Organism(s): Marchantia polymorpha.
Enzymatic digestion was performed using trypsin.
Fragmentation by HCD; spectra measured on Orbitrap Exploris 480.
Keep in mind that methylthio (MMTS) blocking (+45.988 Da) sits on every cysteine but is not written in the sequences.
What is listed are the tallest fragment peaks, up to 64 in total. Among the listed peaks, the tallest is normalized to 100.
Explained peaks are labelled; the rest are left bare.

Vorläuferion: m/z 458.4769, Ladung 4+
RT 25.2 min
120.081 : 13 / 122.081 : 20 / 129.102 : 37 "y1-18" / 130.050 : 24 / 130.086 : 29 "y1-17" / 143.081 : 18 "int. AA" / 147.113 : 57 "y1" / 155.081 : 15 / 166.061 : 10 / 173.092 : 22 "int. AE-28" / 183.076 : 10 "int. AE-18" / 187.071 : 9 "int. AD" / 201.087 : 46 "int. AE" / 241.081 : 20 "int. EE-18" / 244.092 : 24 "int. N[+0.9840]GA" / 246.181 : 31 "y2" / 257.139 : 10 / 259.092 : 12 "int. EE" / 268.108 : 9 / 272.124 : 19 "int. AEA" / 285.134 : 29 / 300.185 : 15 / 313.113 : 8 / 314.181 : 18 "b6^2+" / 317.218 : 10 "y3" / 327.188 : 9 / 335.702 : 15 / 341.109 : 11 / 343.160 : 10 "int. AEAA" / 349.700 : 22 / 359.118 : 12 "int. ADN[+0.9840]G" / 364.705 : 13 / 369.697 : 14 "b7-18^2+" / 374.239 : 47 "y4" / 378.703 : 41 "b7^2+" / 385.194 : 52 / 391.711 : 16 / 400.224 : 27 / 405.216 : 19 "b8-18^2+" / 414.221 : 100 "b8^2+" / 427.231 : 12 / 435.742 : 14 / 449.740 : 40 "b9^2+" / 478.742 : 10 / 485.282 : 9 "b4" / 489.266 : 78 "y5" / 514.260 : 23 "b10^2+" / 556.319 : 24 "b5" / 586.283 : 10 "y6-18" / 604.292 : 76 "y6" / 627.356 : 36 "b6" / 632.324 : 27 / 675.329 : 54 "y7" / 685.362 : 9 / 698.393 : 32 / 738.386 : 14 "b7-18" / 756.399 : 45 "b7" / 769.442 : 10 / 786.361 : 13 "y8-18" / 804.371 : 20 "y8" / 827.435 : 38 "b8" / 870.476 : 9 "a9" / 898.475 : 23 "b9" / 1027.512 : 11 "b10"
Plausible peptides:
* RKAEAAEAAEEADN[+0.9840]GAVK	99%
Mass error: +1.6 ppm; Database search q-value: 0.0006; Measured neutral mass: 1829.878 Da; Residues the ladder does not order: R1-E4